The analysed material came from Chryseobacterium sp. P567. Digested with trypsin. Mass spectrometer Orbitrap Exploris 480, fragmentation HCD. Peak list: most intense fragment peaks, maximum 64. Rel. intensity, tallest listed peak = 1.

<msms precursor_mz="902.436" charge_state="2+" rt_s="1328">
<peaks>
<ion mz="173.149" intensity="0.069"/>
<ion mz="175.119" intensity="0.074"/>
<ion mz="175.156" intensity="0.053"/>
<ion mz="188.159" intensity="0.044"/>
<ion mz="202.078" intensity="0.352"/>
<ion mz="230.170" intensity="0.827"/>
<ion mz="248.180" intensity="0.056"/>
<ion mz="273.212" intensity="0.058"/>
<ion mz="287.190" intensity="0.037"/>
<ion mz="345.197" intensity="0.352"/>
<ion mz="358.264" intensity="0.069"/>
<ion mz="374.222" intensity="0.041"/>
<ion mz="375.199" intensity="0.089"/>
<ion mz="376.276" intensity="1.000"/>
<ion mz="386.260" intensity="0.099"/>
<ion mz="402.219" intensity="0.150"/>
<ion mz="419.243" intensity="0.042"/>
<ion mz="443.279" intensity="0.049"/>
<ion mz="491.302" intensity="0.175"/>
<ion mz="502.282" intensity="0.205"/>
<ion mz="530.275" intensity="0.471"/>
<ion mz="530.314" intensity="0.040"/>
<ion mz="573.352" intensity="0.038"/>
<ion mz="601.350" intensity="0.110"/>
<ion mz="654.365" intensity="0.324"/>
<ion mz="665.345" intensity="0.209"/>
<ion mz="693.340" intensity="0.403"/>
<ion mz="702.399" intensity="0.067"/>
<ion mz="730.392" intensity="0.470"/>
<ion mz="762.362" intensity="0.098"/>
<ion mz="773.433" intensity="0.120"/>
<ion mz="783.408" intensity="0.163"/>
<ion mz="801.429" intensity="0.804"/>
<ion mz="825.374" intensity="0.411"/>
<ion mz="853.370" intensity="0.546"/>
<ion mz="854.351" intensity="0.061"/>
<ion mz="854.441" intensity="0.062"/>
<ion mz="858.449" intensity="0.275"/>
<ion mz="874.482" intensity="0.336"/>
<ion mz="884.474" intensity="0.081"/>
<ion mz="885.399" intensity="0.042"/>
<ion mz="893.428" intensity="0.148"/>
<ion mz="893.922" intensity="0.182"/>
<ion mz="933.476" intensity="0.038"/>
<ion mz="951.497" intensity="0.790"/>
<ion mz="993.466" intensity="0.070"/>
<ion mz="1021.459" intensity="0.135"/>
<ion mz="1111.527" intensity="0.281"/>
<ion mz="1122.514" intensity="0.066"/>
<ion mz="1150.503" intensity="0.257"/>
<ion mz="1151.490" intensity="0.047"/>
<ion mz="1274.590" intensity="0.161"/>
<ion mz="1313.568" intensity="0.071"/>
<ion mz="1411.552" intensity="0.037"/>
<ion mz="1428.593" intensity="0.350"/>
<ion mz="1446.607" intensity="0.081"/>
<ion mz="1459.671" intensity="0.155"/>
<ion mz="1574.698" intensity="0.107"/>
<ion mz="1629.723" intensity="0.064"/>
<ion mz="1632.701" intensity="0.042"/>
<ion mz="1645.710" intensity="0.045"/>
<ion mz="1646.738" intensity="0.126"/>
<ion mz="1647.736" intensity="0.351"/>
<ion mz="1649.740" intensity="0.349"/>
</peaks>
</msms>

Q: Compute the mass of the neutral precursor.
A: Subtract 1.00728 from the m/z and multiply the result by 2: 1802.857 Da.

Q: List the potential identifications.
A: [TMT6plex]-DGQYC[Carbamidomethyl]PAEYDK[TMT6plex]
Conf.: confident, 99%
Lower-ranked matches: none in contention

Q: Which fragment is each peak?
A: 230.170 whole tag, 345.197 b1, 358.264 y1-H2O, 374.222 a2, 376.276 y1, 402.219 b2, 491.302 y2, 502.282 a3, 530.275 b3, 654.365 y3, 665.345 a4, 693.340 b4, 783.408 y4, 825.374 a5, 853.370 b5, 854.441 y5, 893.428 p-H2O++, 893.922 p-NH3++, 951.497 y6, 993.466 a7, 1021.459 b7, 1111.527 y7, 1122.514 a8, 1150.503 b8, 1274.590 y8, 1313.568 b9, 1428.593 b10, 1459.671 y10

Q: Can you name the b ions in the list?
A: b1, b2, b3, b4, b5, b7, b8, b9 and b10.

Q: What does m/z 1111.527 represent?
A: The ion y7 accounts for m/z 1111.527: the last 7 residues (CPAEYDK), charge 1+.

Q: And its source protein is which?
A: T9SS type A sorting domain-containing protein (EU348_20180, A0A411DSR9, Chryseobacterium indologenes), residues 289 to 299 (other genes whose proteins hold it: 1).

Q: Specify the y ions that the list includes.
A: y1, y2, y3, y4, y5, y6, y7, y8 and y10.